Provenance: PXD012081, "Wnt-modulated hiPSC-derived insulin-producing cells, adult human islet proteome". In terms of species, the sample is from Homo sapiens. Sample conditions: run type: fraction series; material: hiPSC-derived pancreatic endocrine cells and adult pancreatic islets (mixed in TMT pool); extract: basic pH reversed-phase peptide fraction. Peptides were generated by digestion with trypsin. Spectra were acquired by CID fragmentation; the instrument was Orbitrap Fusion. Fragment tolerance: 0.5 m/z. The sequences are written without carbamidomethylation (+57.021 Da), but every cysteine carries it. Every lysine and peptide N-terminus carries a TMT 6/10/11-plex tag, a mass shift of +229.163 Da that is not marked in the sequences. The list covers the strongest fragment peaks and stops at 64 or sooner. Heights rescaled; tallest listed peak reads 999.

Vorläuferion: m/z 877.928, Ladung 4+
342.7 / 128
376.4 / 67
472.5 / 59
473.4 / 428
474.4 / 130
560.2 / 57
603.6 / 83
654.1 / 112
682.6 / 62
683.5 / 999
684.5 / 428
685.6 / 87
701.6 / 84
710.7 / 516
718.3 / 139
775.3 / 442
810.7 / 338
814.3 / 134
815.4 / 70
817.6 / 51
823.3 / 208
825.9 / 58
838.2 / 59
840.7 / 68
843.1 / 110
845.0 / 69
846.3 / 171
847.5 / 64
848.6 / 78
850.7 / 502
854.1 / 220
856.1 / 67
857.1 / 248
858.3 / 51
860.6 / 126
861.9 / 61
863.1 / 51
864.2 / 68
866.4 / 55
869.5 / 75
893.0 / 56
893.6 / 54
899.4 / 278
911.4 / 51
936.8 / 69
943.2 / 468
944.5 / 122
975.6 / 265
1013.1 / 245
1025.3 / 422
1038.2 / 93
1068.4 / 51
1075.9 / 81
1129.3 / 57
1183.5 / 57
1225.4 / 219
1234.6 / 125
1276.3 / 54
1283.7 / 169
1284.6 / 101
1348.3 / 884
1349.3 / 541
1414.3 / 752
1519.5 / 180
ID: TREEEEDSTIEASDQVSDDTVEMPLPK
Estimated confidence: near certain
Other possibilities: none in contention
Mods: only the fixed ones; Monoisotopic mass: 3507.6816 Da; Intensity explained: 54%; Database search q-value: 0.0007; Observed mass: 3507.683 Da
Fragment assignments: y1 = 376.4 | y2 = 473.4 | y2 iso1 = 474.4 | b8 2+ = 603.6 | b9 2+ = 654.1 | y4 = 683.5 | y4 iso1 = 684.5 | b10 2+ = 710.7 | b11 2+ = 775.3 | b12 2+ = 810.7 | y5 = 814.3 | y5 iso1 = 815.4 | b13 2+ = 854.1 | y14-H2O 2+ = 893.0 | b14 2+ = 911.4 | y6 = 943.2 | b15 2+ = 975.6 | b16 2+ = 1025.3 | b17 2+ = 1068.4 | b19 2+ = 1183.5 | b20-H2O 2+ or b20-NH3 2+ = 1225.4 | b21 2+ = 1283.7 | b22 2+ = 1348.3